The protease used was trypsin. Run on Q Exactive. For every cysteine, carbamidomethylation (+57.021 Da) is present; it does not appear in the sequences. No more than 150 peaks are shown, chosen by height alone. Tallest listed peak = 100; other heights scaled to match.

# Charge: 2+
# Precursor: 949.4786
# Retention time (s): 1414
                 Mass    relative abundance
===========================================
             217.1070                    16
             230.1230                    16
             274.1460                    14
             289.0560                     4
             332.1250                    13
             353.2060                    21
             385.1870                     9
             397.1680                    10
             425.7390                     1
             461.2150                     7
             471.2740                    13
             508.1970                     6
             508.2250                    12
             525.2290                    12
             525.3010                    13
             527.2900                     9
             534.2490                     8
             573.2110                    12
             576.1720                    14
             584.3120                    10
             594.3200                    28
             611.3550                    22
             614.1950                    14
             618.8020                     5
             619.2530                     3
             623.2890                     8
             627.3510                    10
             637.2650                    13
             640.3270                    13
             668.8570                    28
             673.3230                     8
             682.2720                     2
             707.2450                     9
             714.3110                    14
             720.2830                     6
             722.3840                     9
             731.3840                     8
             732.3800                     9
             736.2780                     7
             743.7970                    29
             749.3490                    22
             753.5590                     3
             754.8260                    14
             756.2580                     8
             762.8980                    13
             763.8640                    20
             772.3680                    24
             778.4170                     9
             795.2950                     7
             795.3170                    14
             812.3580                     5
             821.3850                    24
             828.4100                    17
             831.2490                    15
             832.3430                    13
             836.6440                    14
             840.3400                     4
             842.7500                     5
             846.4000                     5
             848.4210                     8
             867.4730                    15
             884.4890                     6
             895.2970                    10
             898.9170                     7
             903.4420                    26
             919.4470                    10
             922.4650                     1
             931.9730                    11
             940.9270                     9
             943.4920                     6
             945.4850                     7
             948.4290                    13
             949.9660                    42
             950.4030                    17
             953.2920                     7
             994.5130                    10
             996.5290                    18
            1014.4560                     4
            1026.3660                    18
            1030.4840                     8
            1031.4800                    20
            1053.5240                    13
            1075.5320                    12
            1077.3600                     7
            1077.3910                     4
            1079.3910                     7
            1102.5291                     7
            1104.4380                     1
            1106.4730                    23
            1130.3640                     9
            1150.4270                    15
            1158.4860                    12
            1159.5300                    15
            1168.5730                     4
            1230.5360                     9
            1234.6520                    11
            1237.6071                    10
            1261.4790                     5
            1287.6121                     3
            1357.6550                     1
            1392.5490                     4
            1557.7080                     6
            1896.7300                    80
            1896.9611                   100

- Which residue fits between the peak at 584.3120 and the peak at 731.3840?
  Difference 147.0720, in line with phenylalanine (F) (residue mass 147.0684).

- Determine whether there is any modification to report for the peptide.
  The answer is no.

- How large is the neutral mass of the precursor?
  Result 1896.943 Da; calc: (m/z − 1.00728) × 2.

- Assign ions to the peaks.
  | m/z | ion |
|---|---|
| 527.2900 | y(5) |
| 584.3120 | y(6) |
| 731.3840 | y(7) |
| 846.4000 | y(8) |
| 903.4420 | y(9) |
| 1031.4800 | y(10) |
| 1159.5300 | y(11) |
| 1287.6121 | y(12) |
| 772.3680 | y(14)++ |
| 611.3550 | b(5) |
| 867.4730 | b(7) |
| 828.4100 | y(8)-H2O |
| 1014.4560 | y(10)-NH3 |
| 763.8640 | y(14)-NH3++ |
| 594.3200 | b(5)-NH3 |
| 722.3840 | b(6)-NH3 |

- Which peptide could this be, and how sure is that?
  LLQQQQQQGDFGGPTPR (very strong, 99%)

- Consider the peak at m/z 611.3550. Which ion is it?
  The peak at m/z 611.3550 is b(5): the first 5 residues (LLQQQ), charge 1+.

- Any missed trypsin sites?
  Zero missed sites.

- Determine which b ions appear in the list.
  b5 and b7.